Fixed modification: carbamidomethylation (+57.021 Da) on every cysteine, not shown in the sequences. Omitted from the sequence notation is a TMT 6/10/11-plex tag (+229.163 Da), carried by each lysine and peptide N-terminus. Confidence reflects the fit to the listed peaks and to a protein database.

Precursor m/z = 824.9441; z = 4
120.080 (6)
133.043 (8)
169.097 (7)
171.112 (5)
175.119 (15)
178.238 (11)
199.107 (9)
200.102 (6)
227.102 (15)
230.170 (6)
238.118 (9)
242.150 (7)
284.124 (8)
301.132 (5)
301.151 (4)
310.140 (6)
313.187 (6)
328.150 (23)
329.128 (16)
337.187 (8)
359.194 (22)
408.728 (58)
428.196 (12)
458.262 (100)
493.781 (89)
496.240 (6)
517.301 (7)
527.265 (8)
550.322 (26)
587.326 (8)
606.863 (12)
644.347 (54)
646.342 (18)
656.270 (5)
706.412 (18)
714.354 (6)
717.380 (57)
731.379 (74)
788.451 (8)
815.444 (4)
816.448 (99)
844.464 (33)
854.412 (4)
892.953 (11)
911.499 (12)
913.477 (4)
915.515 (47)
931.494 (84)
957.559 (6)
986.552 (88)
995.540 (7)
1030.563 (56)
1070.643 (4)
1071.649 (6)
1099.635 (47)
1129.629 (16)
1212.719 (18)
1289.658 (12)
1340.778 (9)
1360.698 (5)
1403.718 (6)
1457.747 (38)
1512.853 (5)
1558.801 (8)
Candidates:
  MGVEAVVALLQATPETPACVVSLSGNQAVR (99%)
Elemental formula: C139[13C]4H243N38[15N]O45S2 | Monoisotopic mass: 3295.7471 Da | Error: +0.1 ppm | Explained intensity: 70% | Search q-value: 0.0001 | Protein's organism: Felis catus | Observed mass: 3295.747 Da
Fragment ions: 175.12 [y1], 587.33 [y5], 644.35 [y6], 731.38 [y7], 844.46 [y8], 931.49 [y9], 1030.56 [y10], 1129.63 [y11], 1289.66 [y12], 1360.70 [y13], 1457.75 [y14], 1558.80 [y15], 892.95 [y17^2], 517.30 [b3], 646.34 [b4], 717.38 [b5], 816.45 [b6], 915.52 [b7], 986.55 [b8], 1099.64 [b9], 1212.72 [b10], 1340.78 [b11], 1512.85 [b13], 714.35 [y7-17], 913.48 [y9-18], 788.45 [a6], 1071.65 [a9], 169.10 [internal PA], 171.11 [internal AV], 199.11 [internal TP], 200.10 [internal QA], 227.10 [internal PE], 242.15 [internal LQ], 301.15 [internal QAT], 310.14 [internal TPE-18], 313.19 [internal LQA], 328.15 [internal TPE], 329.13 [internal PAC], 428.20 [internal PACV], 496.24 [internal PETPA], 527.27 [internal PACVV], 656.27 [internal PETPAC], 133.04 [immonium C(cam)], 230.17 [cleaved tag]

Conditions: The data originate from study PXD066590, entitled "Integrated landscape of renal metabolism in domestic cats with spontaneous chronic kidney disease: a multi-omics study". The sample was taken from Felis catus. The sample: material: kidney medulla. Enzymatic digestion was performed using trypsin. The measurements were made on Orbitrap Fusion Lumos.